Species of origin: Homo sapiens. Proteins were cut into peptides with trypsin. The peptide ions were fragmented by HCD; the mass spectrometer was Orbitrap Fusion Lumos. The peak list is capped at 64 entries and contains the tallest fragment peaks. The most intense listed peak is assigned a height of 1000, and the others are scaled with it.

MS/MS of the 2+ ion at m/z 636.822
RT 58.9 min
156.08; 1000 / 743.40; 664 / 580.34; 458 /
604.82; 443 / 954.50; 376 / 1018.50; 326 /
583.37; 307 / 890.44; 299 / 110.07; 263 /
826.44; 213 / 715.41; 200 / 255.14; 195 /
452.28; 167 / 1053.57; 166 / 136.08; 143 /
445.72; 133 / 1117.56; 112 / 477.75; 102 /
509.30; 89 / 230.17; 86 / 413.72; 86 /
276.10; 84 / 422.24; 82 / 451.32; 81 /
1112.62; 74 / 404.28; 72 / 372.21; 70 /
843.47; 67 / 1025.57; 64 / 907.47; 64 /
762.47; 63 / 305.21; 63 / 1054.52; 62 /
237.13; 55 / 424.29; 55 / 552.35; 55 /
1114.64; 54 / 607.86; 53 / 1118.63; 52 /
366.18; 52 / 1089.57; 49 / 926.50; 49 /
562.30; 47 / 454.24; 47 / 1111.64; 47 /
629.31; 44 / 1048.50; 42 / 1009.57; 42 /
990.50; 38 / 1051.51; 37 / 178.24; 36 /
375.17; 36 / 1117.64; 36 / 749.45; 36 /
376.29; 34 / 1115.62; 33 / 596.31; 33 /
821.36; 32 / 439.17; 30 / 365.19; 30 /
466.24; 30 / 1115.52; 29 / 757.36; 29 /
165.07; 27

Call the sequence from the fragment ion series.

A neutral mass of 1271.629 Da follows from the precursor at m/z 636.822 with charge 2+.

y ladder (C-terminus first), start = water + proton (19.018):
y1 156.08: +137.06 = H
y2 255.14: +99.06 = V
y? 821.36: +566.22 = a stretch of undetermined residues
From the last y ion to the whole peptide (MH+): 451.28 = F with the terminal +304.21

b ladder (N-terminus first), start = proton (1.007):
b1 452.28: +451.27 = F with the terminal +304.21
b2 509.30: +57.02 = G
b3 580.34: +71.04 = A
b4 743.40: +163.06 = Y
b5 890.44: +147.04 = M(+15.99)
b6 1018.50: +128.06 = Q
b7 1117.56: +99.06 = V
Spacing between the final b ion and MH+ minus water: 137.07 = H

Calculated mass 1271.629 Da; matched peptide [TMTpro]-FGAYM[Oxidation]QVH.

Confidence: 99%
Assignments:
110.07	imm. H
136.08	imm. Y
156.08	y1
237.13	y2-H2O
255.14	y2
276.10	int(M[Oxidation]Q)
305.21	cleaved tag
365.19	y3-H2O
366.18	y3-NH3
375.17	int(M[Oxidation]QV)
424.29	a1
439.17	int(YM[Oxidation]Q)
452.28	b1
466.24	y4-CH4SO
509.30	b2
552.35	a3
580.34	b3
604.82	prec-CH4SO++
629.31	y5-CH4SO
715.41	a4
743.40	b4
757.36	y7-CH4SO
821.36	y7
826.44	b5-CH4SO
890.44	b5
954.50	b6-CH4SO
990.50	a6
1018.50	b6
1053.57	b7-CH4SO
1089.57	a7
1117.56	b7